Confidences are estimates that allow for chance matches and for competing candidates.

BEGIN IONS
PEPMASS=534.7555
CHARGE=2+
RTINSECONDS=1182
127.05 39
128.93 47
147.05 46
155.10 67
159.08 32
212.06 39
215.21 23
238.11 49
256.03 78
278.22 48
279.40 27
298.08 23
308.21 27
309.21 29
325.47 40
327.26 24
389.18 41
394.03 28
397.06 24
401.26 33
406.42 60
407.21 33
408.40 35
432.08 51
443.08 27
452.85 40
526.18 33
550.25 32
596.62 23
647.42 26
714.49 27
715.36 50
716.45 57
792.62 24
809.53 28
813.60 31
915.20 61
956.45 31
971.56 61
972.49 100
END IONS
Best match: PGTVSGYEMK
Assignment confidence: secure, 99%
Other possibilities: none found
Modified residues: none
Intensity explained: 32%
Protein: Periaxin (Prx, O55103)
Protein's organism: Mus musculus
Neutral mass: 1067.496 Da
Residues the ladder does not order: S5-E8
Annotation: y1 147.05, y2 278.22, y6 714.49, y7 813.60, y9 971.56, b2 155.10, b3 256.03, b3-H2O 238.11, a2 127.05, a4 327.26, prec-H2O²⁺ 526.18

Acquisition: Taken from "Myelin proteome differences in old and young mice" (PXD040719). The sample is from Mus musculus. Conditions of this sample: strain: C57BL/6J; material: sciatic nerve myelin fraction (pooled nerves); extract: myelin isolated by sucrose gradient ultracentrifugation. enzyme=trypsin. Instrument = Orbitrap Fusion Lumos; fragmentation = HCD. Fragment m/z values are accurate only to about 0.5.